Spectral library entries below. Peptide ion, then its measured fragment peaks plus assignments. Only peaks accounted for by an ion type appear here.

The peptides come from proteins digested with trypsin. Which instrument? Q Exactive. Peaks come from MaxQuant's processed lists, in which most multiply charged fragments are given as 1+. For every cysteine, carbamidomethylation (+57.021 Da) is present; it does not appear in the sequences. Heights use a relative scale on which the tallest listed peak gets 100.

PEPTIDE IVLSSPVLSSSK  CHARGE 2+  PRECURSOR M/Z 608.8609
129.102 : 6 "y1-H2O"
130.086 : 2 "y1-NH3"
147.112 : 4 "y1"
169.132 : 6 "internal PV-CO"
173.128 : 4 "internal LS-CO"
183.112 : 2 "internal LS-H2O"
185.164 : 100 "a2"
197.128 : 6 "internal PV"
201.123 : 7 "internal LS"
213.159 : 67 "b2"
234.144 : 4 "y2"
284.161 : 2 "internal SPV"
310.211 : 5 "internal PVL"
321.176 : 4 "y3"
326.242 : 3 "b3"
359.209 : 3 "y7++"
371.191 : 4 "internal SSPV"
397.241 : 4 "internal SPVL"
408.206 : 16 "y4"
484.274 : 5 "internal PVLSS"
521.289 : 13 "y5"
620.358 : 1 "y6"
699.400 : 2 "y7-H2O"
717.410 : 29 "y7"
786.432 : 5 "y8-H2O"
804.440 : 16 "y8"
891.474 : 29 "y9"
986.546 : 4 "y10-H2O"
1004.556 : 51 "y10"
Probability correct: 0.99